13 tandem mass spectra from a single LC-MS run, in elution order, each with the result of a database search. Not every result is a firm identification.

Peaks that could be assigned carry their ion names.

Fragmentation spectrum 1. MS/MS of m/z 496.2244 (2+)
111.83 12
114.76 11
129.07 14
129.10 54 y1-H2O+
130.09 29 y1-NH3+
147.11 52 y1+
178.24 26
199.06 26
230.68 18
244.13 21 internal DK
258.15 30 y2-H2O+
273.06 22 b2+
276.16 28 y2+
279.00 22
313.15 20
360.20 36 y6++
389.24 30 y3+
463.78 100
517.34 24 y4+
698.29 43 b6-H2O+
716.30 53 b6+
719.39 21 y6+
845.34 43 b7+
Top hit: C[Pyro-carbamidomethyl]ESDKIEK
Match confidence: moderate, 75%
Other possibilities: -

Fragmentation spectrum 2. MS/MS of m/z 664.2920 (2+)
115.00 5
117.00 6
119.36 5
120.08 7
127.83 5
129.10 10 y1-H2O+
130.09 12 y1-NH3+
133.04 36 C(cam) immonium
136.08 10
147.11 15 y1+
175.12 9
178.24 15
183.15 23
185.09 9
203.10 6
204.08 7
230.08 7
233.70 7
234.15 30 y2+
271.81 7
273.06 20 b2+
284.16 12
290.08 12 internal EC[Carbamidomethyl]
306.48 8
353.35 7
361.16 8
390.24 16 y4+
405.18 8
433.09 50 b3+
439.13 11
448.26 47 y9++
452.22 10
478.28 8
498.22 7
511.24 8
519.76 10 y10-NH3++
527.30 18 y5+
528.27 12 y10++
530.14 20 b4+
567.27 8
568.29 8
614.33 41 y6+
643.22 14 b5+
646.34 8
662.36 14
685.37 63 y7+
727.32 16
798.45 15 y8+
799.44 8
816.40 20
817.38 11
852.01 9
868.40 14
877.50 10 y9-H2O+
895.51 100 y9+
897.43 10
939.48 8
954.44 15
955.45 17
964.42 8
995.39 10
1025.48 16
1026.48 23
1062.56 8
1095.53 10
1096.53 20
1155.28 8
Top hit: C[Pyro-carbamidomethyl]EC[Carbamidomethyl]PLASHGVSK
Match confidence: moderate, 75%
Other possibilities: -

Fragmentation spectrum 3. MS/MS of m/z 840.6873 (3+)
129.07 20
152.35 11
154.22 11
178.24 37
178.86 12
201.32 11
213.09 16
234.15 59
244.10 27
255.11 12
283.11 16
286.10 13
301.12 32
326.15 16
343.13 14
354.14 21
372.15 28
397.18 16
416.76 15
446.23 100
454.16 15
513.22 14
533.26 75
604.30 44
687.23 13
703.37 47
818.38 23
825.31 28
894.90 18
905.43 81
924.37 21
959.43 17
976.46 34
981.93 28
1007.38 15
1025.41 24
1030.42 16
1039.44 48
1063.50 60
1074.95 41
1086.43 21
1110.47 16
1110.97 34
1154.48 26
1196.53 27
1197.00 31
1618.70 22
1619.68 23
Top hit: no confident match

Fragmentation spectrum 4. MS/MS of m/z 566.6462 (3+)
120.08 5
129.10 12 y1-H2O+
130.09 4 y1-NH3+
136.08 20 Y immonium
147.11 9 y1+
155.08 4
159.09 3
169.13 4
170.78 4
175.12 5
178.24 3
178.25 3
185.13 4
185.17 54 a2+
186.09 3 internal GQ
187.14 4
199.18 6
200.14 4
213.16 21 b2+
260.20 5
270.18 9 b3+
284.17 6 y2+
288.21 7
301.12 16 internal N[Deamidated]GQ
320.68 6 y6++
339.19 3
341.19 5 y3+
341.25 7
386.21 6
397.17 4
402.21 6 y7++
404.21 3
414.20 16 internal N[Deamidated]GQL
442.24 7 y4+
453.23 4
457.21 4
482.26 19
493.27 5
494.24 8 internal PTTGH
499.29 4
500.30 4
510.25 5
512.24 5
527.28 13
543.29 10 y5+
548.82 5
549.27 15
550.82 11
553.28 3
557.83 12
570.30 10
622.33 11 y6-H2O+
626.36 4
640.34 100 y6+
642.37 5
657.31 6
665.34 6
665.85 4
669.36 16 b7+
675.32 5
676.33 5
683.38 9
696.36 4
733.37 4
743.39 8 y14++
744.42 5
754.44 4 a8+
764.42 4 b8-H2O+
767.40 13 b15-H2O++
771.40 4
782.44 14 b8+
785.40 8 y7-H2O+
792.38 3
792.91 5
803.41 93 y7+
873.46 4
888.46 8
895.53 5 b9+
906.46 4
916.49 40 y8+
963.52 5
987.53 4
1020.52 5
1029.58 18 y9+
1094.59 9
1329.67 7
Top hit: IVGVN[Deamidated]GQLIYPTTGHK
Match confidence: strong, 95%
Other possibilities: -
Theoretical neutral mass: 1696.9148 Da
Precursor mass error: +1.1 ppm
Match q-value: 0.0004
Protein match: Na(+)/H(+) exchange regulatory cofactor-like protein nrfl-1 (nrfl-1, G5EDM4)
Order taken from the database: I1-V2, V4-Q7

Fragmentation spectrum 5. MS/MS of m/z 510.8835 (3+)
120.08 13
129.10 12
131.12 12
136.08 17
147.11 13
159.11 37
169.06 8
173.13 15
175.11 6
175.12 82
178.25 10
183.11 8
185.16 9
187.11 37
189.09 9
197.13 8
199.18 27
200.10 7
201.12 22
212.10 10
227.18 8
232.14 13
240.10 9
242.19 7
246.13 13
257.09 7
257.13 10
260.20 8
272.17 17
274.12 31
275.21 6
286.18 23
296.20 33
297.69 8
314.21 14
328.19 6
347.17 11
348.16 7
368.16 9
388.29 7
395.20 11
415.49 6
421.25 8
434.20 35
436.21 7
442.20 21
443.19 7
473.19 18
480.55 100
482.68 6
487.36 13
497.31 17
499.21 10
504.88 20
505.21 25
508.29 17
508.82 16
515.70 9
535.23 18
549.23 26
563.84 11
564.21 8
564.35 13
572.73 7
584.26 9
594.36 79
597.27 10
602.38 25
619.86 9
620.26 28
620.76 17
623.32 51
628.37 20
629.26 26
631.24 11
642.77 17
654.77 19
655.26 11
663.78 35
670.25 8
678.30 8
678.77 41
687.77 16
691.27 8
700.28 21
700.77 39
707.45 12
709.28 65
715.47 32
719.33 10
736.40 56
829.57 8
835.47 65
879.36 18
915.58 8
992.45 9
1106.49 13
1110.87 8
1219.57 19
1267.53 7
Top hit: unknown

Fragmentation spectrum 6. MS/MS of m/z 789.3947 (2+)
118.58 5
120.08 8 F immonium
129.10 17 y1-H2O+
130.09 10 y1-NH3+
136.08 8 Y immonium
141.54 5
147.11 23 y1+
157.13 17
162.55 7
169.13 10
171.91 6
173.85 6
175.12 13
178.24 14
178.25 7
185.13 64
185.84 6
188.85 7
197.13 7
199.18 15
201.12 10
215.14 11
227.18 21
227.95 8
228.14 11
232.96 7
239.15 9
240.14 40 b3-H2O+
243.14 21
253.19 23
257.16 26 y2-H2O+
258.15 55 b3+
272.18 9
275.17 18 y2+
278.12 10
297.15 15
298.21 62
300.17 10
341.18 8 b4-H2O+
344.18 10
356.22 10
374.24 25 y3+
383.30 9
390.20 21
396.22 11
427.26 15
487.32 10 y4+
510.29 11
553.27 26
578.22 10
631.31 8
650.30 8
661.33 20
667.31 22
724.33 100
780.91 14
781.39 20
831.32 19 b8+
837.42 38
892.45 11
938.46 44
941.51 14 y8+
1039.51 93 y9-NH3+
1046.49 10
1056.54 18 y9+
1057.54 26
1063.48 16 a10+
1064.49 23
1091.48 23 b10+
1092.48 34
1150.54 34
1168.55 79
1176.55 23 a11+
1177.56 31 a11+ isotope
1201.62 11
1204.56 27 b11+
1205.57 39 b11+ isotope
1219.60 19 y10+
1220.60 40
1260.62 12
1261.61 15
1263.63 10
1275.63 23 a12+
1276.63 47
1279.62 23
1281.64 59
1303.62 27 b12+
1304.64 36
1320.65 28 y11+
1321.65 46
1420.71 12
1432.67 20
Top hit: GTVTYDGDFLIVQK and a sodium ion in place of a proton (+21.982 Da), position not fixed by the fragments
Match confidence: strong, 90%
Other possibilities: -

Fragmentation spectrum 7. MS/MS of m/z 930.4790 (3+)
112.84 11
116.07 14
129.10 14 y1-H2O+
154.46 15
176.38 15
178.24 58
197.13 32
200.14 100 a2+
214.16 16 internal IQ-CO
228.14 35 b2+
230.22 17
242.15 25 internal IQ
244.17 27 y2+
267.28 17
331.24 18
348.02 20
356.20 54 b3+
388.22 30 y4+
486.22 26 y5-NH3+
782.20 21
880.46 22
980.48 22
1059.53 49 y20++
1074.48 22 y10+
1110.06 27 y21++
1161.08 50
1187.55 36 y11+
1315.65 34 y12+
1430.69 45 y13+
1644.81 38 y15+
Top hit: NIQLTTGTTTITLDKLNDLNDDGSPK isolated at M+1
Match confidence: strong, 90%
Other possibilities: -
Theoretical neutral mass: 2787.4138 Da
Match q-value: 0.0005
Protein match: CUB_2 domain-containing protein (CELE_K11H12.4, P91369)
Order taken from the database: N1-I2, L4-T5, G7-I11, T12-L13, N17-D22, G23-S24, P25-K26

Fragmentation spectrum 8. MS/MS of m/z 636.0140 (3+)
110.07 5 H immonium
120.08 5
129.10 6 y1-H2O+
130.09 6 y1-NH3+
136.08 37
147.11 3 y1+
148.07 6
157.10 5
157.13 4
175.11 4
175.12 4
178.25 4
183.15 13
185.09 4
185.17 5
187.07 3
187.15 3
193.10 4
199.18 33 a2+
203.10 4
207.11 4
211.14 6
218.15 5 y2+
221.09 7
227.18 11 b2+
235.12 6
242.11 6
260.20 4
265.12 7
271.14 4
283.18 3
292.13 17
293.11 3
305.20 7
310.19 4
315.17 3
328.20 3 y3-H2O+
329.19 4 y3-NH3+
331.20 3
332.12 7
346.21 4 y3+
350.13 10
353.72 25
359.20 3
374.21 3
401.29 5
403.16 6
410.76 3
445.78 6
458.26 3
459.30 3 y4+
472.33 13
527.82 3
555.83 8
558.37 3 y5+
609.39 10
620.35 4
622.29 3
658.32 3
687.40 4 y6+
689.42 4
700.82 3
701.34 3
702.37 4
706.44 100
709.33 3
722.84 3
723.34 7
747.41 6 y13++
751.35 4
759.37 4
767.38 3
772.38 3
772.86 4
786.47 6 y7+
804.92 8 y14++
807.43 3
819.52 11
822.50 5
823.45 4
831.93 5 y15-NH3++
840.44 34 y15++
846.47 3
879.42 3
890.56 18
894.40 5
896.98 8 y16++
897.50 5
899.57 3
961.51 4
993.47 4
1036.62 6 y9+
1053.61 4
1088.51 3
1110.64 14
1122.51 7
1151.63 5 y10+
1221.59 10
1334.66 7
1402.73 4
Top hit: IIADN[Deamidated]NLDHIVEVIQAK
Match confidence: weak, 50%
Other possibilities: IIADNN[Deamidated]LDHIVEVIQAK, weak, 45%
The doubt is over which residue is modified.
Protein match: Protein arginine N-methyltransferase 1 (prmt-1, Q9U2X0)

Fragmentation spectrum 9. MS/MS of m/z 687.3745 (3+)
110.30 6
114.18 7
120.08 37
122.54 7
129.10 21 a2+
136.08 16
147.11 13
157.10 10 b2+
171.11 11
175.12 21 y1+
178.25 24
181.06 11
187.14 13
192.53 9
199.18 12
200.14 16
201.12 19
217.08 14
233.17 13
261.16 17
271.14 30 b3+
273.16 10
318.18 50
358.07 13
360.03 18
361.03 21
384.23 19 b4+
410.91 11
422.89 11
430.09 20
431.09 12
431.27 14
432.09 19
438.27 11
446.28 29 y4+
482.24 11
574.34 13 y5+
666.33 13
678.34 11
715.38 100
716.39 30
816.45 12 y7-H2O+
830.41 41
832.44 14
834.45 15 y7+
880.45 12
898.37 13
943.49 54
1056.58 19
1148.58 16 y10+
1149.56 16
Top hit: GVNIVLNSLANEM[Oxidation]LQASLR isolated at M+2
Match confidence: strong, 90%
Other possibilities: -
Theoretical neutral mass: 2057.0939 Da
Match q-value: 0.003
Protein match: Fatty acid synthase (fasn-1, P91871)
Order taken from the database: G1-V2, V5-L9, A10-E12, M13-L14, A16-L18

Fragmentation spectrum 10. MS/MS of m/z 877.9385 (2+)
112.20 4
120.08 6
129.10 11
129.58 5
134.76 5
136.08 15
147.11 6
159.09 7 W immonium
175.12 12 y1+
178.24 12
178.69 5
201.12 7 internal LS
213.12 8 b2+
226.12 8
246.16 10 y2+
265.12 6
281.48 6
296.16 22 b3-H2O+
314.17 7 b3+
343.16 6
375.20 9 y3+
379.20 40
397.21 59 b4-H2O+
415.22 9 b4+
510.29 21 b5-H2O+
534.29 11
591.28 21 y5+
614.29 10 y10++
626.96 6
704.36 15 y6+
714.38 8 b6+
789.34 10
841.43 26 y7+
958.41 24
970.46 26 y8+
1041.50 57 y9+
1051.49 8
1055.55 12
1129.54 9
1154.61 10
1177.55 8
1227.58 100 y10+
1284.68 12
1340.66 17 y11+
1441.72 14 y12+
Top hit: [Formyl]-ALTTIWAEHLSEEAR
Match confidence: strong, 90%
Other possibilities: -
Theoretical neutral mass: 1753.8635 Da
Precursor mass error: -0.6 ppm
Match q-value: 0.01
Protein match: Large ribosomal subunit protein uL3 (rpl-3, P50880)
Order taken from the database: A1-L2, S11-E12

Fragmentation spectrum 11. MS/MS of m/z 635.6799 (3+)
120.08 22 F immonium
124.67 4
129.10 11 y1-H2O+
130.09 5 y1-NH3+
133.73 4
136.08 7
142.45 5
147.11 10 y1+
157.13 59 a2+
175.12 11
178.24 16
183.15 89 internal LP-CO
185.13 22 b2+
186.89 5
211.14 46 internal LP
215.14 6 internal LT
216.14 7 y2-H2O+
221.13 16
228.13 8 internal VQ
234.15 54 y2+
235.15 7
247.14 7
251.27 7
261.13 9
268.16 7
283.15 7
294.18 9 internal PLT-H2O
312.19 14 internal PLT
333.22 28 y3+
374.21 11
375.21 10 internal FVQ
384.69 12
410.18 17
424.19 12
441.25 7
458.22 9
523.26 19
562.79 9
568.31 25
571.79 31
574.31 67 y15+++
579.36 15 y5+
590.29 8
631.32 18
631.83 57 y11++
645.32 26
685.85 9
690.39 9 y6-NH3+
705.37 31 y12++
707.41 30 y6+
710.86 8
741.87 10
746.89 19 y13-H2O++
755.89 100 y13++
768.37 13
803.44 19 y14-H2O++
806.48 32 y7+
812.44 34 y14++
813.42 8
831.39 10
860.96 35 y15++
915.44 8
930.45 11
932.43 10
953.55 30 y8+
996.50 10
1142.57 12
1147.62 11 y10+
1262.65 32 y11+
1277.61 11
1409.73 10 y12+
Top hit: ALPLTFN[Deamidated]GHFVQFVVSK
Match confidence: very strong, 99%
Other possibilities: -
Theoretical neutral mass: 1904.0196 Da
Precursor mass error: -0.9 ppm
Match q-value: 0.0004
Protein match: CUB-like domain-containing protein (CELE_F55G11.2, Q9XUD8)
Order taken from the database: A1-L2, G8-H9, F13-V14

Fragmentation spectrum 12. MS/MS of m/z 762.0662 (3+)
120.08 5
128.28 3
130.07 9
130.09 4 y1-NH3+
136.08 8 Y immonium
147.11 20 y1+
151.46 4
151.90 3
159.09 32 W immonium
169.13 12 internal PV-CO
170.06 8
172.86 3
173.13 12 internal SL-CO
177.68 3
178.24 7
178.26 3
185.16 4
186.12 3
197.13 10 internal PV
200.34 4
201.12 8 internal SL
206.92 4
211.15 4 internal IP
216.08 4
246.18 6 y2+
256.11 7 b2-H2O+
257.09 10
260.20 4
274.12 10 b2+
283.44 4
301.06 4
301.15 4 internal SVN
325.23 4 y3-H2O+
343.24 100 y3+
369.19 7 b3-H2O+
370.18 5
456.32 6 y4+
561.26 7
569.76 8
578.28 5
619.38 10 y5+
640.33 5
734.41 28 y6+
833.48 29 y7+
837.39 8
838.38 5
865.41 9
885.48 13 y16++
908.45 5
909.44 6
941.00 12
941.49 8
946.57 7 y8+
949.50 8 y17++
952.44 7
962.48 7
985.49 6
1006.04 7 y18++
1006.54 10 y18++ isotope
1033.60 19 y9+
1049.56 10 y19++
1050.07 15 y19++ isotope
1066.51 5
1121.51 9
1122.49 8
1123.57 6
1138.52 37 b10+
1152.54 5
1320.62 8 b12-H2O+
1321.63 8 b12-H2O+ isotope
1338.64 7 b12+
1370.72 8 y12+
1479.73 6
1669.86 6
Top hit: WSLQSVNVSDISLVDYIPVK with a sodium ion in place of a proton (+21.982 Da); the site is not settled
Match confidence: strong, 90%
Other possibilities: -
Protein match: Small ribosomal subunit protein uS7 (rps-5, P49041)

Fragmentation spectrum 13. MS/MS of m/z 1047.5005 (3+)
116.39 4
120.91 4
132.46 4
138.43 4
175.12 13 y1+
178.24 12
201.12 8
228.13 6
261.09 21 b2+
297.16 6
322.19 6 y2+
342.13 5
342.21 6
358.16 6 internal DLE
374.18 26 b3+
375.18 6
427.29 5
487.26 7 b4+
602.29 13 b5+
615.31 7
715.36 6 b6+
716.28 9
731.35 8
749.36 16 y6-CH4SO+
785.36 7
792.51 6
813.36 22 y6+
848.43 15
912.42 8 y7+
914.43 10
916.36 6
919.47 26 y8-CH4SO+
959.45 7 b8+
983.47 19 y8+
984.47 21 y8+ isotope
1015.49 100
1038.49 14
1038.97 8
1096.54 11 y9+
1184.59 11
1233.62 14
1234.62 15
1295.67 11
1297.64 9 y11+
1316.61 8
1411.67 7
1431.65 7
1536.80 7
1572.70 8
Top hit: MELIDLEDDQIDAEVLNSLAVTM[Oxidation]ENFR isolated at M+1
Match confidence: very strong, 98%
Other possibilities: -
Theoretical neutral mass: 3138.4737 Da
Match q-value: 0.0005
Protein match: Transitional endoplasmic reticulum ATPase homolog 1 (cdc-48.1, P54811)
Order taken from the database: M1-E2, E7-D8, D9-L16, N17-S18, T22-N25

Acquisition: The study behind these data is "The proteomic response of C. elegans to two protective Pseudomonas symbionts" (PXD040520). The sample derives from Caenorhabditis elegans. Conditions of this sample: material: whole body; genotype: wild type; treatment: Pseudomonas lurida MYb11; time: 12 h post L4 (young adult); medium: peptone-free medium plates. Digestion was done with trypsin. Peptides were fragmented with HCD and the spectra were recorded on Orbitrap Fusion Lumos.